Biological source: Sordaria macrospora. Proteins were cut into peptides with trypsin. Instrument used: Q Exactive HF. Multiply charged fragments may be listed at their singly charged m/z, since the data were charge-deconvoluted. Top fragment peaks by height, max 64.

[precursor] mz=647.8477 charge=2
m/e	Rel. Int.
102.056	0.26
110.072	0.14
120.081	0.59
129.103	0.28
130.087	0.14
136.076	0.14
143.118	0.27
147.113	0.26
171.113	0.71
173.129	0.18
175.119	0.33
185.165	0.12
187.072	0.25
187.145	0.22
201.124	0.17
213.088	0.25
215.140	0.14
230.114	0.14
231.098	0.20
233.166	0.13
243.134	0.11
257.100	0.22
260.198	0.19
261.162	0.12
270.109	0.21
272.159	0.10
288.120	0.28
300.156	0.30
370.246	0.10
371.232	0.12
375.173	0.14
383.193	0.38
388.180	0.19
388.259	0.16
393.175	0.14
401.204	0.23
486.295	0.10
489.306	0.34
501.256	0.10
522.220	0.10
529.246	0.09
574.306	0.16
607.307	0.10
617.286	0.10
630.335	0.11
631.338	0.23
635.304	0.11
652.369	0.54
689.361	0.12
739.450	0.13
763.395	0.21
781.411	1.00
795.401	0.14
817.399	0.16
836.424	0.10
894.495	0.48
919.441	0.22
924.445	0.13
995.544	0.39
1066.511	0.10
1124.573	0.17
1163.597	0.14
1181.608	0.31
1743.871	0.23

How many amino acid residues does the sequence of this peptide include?
11 residues long.

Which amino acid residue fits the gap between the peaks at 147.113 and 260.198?
The distance between the peaks is 113.085, which fits the residue mass of leucine or isoleucine (L/I), 113.084.

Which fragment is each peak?
147.113 → y1 +K
260.198 → y2 +I
388.259 → y3 +Q
489.306 → y4 +T
652.369 → y5 +Y
781.411 → y6 +E
894.495 → y7 +I
995.544 → y8 +T
1181.608 → y10 +GE
171.113 → b2 +LG
300.156 → b3 +E
401.204 → b4 +T
129.103 → y1-H2O
130.087 → y1-NH3
370.246 → y3-H2O
371.232 → y3-NH3
763.395 → y6-H2O
1163.597 → y10-H2O
383.193 → b4-H2O
143.118 → a2
272.159 → a3
187.072 → int(GE)
187.145 → int(TI-CO)
213.088 → int(ET-H2O)
215.140 → int(TI)
230.114 → int(TQ)
231.098 → int(ET)
243.134 → int(IE)
270.109 → int(GET-H2O)
288.120 → int(GET)
393.175 → int(YTQ)
522.220 → int(EYTQ)
102.056 → Imm-E
136.076 → Imm-Y

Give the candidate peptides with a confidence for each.
#1 LGETIEYTQIK, 99%